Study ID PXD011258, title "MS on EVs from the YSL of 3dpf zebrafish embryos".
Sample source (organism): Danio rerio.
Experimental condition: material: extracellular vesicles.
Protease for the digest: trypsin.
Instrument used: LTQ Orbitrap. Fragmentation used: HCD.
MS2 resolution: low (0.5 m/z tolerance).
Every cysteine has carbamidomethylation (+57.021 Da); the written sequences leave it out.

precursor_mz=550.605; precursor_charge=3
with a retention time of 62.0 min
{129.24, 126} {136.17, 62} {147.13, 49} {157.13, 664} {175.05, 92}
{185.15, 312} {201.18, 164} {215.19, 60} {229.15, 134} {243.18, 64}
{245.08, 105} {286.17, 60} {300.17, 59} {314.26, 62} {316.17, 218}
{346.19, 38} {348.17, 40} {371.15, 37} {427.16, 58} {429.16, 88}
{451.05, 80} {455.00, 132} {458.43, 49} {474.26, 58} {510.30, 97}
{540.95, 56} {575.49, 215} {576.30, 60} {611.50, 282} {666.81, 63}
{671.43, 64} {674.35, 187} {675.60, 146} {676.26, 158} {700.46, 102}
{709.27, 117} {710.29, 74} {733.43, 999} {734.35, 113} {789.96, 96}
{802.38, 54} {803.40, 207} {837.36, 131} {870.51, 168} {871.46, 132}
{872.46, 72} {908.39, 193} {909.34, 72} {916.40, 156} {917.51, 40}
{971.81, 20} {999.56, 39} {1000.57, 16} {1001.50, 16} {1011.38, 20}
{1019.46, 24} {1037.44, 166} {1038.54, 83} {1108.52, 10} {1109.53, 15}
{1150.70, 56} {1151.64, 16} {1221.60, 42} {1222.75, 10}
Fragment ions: 175.05 = y1 +R; 709.27 = y5; 837.36 = y6 +K; 908.39 = y7 +A; 455.00 = y7^2; 1037.44 = y8 +E; 1221.60 = y10 +AL; 611.50 = y10^2; 676.26 = y11^2 +E; 733.43 = y12^2 +D; 789.96 = y13^2 +L; 185.15 = b2 +AL; 300.17 = b3 +D; 429.16 = b4 +E; 286.17 = y2-H2O; 1019.46 = y8-H2O; 510.30 = y8-H2O^2; 666.81 = y11-H2O^2; 157.13 = a2; 909.34 = y7+i; 1038.54 = y8+i; 1222.75 = y10+i
Interpretation: ALDEALEAKEEFER
Match confidence: 0.99
Modifications: none | Molecular formula: C71H112N18O27 | Theoretical neutral mass: 1648.7944 Da | Intensity explained: 53% | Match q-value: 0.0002 | Taxon: Danio rerio | Neutral mass: 1648.793 Da | Residues whose order the peaks leave open: A5-L6, E10-E13